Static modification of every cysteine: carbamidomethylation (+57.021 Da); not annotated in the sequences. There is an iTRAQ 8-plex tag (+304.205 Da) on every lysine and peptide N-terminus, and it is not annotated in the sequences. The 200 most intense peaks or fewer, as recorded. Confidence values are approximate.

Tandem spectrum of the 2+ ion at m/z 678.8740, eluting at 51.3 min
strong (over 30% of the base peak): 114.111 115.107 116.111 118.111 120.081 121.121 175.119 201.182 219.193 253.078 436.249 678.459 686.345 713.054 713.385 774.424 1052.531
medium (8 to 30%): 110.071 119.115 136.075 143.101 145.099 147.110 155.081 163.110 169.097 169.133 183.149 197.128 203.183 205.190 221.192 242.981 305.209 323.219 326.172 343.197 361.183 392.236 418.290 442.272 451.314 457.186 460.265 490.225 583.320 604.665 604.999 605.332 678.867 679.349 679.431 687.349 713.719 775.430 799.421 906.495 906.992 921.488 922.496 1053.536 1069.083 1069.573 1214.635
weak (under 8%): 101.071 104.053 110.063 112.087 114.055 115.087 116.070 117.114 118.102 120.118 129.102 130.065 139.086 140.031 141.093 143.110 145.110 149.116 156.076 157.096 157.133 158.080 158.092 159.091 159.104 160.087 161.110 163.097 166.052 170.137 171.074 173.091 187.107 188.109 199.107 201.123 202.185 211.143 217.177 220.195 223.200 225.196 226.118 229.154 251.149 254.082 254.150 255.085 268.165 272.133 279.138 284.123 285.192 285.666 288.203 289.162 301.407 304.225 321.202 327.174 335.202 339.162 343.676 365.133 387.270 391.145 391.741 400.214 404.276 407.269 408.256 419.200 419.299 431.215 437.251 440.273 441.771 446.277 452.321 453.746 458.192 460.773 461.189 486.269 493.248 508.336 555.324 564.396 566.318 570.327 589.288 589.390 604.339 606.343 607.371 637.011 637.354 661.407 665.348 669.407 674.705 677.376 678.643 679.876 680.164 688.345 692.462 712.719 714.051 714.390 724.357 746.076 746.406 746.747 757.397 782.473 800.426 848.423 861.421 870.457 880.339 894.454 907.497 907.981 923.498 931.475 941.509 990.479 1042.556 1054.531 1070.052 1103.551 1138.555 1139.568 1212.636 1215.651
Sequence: MFPALGFGGR, tentative
Annotated peaks: Imm-M at 104.053; Imm-R-17 at 112.087; reporter at 114.111; reporter at 115.107; reporter at 116.111; reporter at 117.114; reporter at 118.102; reporter at 118.111; reporter at 119.115; reporter at 120.118; reporter at 121.121; y(1)-17 at 158.092; y(1) at 175.119; y(3)-17 at 272.133; y(3) at 289.162; intact tag at 305.209; a(1) at 408.256; y(4)-17 at 419.200; b(1) at 436.249; b(1) M+1 at 437.251; y(5) at 493.248; a(2) at 555.324; b(2) at 583.320; prec^2+ at 678.867; y(8)-17 at 757.397; y(8) at 774.424; y(8) M+1 at 775.430; y(9) at 921.488; y(9) M+1 at 922.496; y(9) M+2 at 923.498

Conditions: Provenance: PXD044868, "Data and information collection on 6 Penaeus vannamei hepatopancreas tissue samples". This sample is of Penaeus vannamei origin. Conditions of this sample: material: hepatopancreas; treatment: white spot syndrome virus infection; time: 12 h post infection. Protein digestion was performed with trypsin. Instrument for these spectra: Q Exactive HF.